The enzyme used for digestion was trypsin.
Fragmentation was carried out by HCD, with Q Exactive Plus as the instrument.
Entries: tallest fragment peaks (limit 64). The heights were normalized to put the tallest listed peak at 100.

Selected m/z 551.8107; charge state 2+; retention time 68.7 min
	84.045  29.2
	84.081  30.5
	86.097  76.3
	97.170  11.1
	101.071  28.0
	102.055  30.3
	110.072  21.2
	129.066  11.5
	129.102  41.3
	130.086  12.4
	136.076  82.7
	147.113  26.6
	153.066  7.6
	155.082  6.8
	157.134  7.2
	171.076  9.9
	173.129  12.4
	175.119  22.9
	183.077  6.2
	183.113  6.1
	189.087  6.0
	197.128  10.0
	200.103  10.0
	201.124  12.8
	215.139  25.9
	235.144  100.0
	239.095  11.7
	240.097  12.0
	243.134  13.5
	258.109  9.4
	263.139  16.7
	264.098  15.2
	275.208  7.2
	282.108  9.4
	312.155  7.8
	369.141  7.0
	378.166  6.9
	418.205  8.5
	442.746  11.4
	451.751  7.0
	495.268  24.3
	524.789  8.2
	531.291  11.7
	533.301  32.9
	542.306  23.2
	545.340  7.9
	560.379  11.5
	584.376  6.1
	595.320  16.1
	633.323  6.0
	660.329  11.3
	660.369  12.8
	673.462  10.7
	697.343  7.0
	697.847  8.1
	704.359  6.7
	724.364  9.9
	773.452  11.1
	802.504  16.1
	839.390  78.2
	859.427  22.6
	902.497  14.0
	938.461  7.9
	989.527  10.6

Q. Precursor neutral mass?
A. (m/z − 1.00728) × 2 = 1101.607 Da.

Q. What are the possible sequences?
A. LSEIDERLK - 99%

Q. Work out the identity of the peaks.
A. 84.05: imm. E-H2O; 84.08: imm. K-NH3; 86.10: imm. L/I; 102.06: imm. E; 129.10: y1-H2O; 130.09: y1-NH3; 147.11: y1; 173.13: a2; 183.11: b2-H2O; 201.12: b2; 312.16: b3-H2O; 442.75: y7-H2O^2; 451.75: y7^2; 495.27: y8^2; 545.34: y4; 660.37: y5; 773.45: y6; 902.50: y7; 989.53: y8

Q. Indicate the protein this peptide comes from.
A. Sterile20-like kinase, isoform B (Slik, Q9W179), residues 1270 to 1278 (shared; other genes: 1).

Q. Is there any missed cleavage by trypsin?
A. The peptide has 1, after R7.

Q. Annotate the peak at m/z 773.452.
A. m/z 773.452 = y6; the last 6 residues (IDERLK), charge 1+.

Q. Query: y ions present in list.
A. y1, y4, y5, y6, y7 and y8.